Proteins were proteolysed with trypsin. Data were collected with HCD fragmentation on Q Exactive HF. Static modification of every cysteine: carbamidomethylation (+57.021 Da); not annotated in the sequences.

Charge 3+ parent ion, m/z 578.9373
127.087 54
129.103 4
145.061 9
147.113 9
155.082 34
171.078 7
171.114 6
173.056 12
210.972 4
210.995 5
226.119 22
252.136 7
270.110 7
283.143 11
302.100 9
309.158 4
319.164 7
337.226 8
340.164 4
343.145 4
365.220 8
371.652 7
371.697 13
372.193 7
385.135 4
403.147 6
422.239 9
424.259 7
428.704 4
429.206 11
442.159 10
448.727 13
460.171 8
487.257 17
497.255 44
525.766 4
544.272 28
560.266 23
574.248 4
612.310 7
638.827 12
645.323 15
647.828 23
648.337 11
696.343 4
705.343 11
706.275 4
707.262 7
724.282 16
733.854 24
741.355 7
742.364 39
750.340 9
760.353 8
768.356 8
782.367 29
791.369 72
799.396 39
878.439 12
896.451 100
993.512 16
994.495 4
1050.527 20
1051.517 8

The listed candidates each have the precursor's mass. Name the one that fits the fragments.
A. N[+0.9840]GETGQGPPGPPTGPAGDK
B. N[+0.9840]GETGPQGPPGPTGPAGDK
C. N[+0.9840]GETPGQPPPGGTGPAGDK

The answer is B. b and y ions matched: 15 for A, 18 for B and 11 for C.

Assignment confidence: good, 95%
Explained peaks: 127.087 internal GP-CO, 129.103 y1-H2O, 145.061 a2, 147.113 y1, 155.082 internal GP, 173.056 b2, 226.119 internal PQ, 252.136 internal GPP, 283.143 internal GPQ, 302.100 b3, 309.158 internal GPPG, 319.164 y3, 340.164 internal GPQG, 371.697 y8++, 372.193 y4-H2O, 385.135 b4-H2O, 403.147 b4, 442.159 b5-H2O, 448.727 y10++, 460.171 b5, 487.257 y5, 497.255 y11++, 525.766 y12++, 544.272 y6, 645.323 y7, 724.282 b8-H2O, 742.364 y8, 782.367 y9-NH3, 799.396 y9, 878.439 y10-H2O, 896.451 y10, 993.512 y11, 1050.527 y12